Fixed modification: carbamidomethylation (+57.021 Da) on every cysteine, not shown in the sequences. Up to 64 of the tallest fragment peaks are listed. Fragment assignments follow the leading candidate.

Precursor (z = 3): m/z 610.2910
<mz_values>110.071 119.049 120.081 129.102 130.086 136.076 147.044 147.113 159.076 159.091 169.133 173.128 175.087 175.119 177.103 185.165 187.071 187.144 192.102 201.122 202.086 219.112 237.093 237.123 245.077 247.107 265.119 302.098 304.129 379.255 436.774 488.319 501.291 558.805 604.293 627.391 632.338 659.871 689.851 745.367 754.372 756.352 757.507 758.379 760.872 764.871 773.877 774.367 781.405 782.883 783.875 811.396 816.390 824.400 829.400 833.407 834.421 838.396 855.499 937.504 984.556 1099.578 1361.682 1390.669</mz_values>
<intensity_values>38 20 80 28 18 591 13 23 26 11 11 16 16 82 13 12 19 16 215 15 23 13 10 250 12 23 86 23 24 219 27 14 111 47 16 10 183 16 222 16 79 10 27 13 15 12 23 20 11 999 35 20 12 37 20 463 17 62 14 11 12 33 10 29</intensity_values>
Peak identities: 175.119 -> y1 +R, 488.319 -> y4 +TVL, 757.507 -> y6 +LR, 379.255 -> y6^2, 436.774 -> y7^2 +D, 501.291 -> y8^2 +E, 558.805 -> y9^2 +D, 632.338 -> y10^2 +F, 689.851 -> y11^2 +D, 754.372 -> y12^2 +E, 782.883 -> y13^2 +G, 833.407 -> y14^2 +T, 265.119 -> b2 +YT, 627.391 -> y5-NH3, 855.499 -> y7-NH3, 984.556 -> y8-NH3, 1099.578 -> y9-NH3, 745.367 -> y12-H2O^2, 773.877 -> y13-H2O^2, 774.367 -> y13-NH3^2, 824.400 -> y14-H2O^2, 247.107 -> b2-H2O, 304.129 -> b3-H2O, 237.123 -> a2, 604.293 -> parent-H2O^3, 159.076 -> internal-TG, 173.128 -> internal-TV-CO, 187.071 -> internal-GE, 201.122 -> internal-TV, 245.077 -> internal-ED, 302.098 -> internal-GED, 120.081 -> imm(F), 136.076 -> imm(Y)
Ranking:
1. YTGEDFDEDLRTVLR: 0.90
Modified residues: none
Calculated monoisotopic mass: 1827.8639 Da
Mass error: -7.0 ppm
Intensity explained: 83%
Observed mass: 1827.851 Da
Stretches of unproven order: L10-R11, T12-L14

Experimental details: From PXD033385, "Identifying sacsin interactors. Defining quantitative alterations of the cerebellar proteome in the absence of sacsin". Species in the dataset: Homo sapiens and Mus musculus. Recorded for this sample: strain: C57BL/6; material: cerebellum; genotype: Sacs knockout; extract: whole tissue lysate (8 M urea); method: Orbitrap Exploris 480. Peptides were produced with trypsin as the protease. Fragmentation by HCD.